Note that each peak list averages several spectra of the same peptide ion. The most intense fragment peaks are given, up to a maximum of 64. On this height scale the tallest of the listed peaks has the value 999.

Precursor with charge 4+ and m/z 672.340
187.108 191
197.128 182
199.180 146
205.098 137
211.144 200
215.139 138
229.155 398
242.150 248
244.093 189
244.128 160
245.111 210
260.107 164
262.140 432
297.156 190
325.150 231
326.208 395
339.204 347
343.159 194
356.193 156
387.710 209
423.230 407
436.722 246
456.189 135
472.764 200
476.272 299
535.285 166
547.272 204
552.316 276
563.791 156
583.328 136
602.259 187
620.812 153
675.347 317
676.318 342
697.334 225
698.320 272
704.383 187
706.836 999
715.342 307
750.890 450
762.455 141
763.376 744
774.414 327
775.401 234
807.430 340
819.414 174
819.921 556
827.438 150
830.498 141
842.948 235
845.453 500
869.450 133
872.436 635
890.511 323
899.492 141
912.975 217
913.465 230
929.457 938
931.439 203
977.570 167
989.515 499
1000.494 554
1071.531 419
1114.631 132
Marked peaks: 262.140: y2+ +DK, 476.272: y4+ +TL, 704.383: y6+ +ID, 819.414: y7+ +D, 989.515: y9+ +GL, 563.791: y10++ +H, 620.812: y11++ +N, 706.836: y13++ +GD, 763.376: y14++ +L, 819.921: y15++ +L, 869.450: y16++ +V, 912.975: y17++ +S, 244.093: b2+ +EN, 343.159: b3+ +V, 602.259: b5+ +MQ, 715.342: b6+ +L, 244.128: y2-H2O+, 245.111: y2-NH3+, 325.150: b3-H2O+, 456.189: b4-H2O+, 697.334: b6-H2O+, 698.320: b6-NH3+, 931.439: b8-H2O+, 913.465: y17++ isotope
Interpretation: ENVMQLFSVLLGDNHGLDIDTLDK, very strong
Modifications: none
Chemical formula: C117H188N30O40S
Calculated mass: 2685.3320 Da
Residues the ladder does not order: E1-N2, M4-Q5, G12-D13, G16-L17, I19-D20, T21-L22, D23-K24

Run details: The sample comes from Escherichia coli. Peptides were fragmented with HCD.